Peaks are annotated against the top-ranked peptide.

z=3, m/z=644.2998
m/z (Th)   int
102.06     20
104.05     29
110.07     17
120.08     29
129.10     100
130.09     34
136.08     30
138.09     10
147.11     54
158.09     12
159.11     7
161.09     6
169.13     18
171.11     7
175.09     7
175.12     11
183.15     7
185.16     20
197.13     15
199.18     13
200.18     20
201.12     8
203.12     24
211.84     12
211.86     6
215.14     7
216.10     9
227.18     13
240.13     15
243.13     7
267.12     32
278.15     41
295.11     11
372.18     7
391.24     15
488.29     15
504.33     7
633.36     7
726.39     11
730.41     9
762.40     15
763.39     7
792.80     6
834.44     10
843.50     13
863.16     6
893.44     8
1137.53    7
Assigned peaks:
* 147.11 = y1
* 278.15 = y2
* 391.24 = y3
* 504.33 = y4
* 633.36 = y5
* 762.40 = y6
* 893.44 = y7
* 1137.53 = y9
* 295.11 = b2
* 129.10 = y1-H2O
* 130.09 = y1-NH3
* 267.12 = a2
* 372.18 = internal-EEL
* 102.06 = immonium E
* 104.05 = immonium M
* 120.08 = immonium F
Putative peptide: M[Oxidation]FEEKLDEMEELLMK (99%)
Modifications: oxidation on M1 | Calculated monoisotopic mass: 1929.8774 Da | Error: +0.1 ppm | Matched intensity: 52% | Bonds covered: 9 of 14 | From protein: Oligopeptidase PepF (pepF, O31605) | Protein's organism: Bacillus subtilis

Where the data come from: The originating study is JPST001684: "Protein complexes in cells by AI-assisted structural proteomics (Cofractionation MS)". The sample originates from Bacillus subtilis subsp. subtilis str. 168. Sample details: strain: 168. The proteins underwent trypsin digestion. The measurements were made on Q Exactive.